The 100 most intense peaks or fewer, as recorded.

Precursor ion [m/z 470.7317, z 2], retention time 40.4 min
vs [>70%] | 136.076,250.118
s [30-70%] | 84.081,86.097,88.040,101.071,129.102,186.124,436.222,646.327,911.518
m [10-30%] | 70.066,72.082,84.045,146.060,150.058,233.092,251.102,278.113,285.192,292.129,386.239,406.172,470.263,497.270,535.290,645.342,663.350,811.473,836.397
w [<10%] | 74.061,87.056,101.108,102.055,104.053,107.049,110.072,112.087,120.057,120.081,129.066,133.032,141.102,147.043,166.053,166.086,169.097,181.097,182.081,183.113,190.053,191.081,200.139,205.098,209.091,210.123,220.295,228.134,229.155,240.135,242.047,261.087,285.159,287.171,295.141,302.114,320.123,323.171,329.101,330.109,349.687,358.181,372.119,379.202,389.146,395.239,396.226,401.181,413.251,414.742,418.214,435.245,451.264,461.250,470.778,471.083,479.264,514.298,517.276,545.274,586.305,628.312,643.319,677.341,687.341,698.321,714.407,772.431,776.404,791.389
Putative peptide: NYQVGKTM
Estimated confidence: near certain
Close rivals: -
Chemical formula: C40H65N11O13S | Calculated mass: 939.4484 Da | Error: +0.5 ppm | Intensity explained: 54% | Backbone bonds with an ion: 5 of 7 | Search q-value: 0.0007 | Protein's organism: Homo sapiens | Measured neutral mass: 939.449 Da
Assignments: 150.058 y1, 379.202 y3, 436.222 y4, 535.290 y5, 663.350 y6, 278.113 b2, 406.172 b3, 233.092 y2-H2O, 418.214 y4-H2O, 517.276 y5-H2O, 645.342 y6-H2O, 646.327 y6-NH3, 323.171 y6-H2O++, 261.087 b2-NH3, 389.146 b3-NH3, 87.056 a1, 250.118 a2, 186.124 internal GK, 200.139 internal QV-CO, 228.134 internal QV, 285.192 internal VGK, 287.171 internal GKT, 292.129 internal YQ, 386.239 internal VGKT, 413.251 internal QVGK, 72.082 imm. V, 74.061 imm. T, 84.045 imm. Q-NH3, 84.081 imm. K-NH3, 101.071 imm. Q, 101.108 imm. K, 104.053 imm. M, 136.076 imm. Y

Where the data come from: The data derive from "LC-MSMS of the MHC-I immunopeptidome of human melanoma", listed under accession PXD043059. Material from Homo sapiens was analysed. Conditions of this sample: extract: MHC class I immunoprecipitated peptides. The peptides went into the measurement without being digested by a protease. These spectra were measured on orbitrap.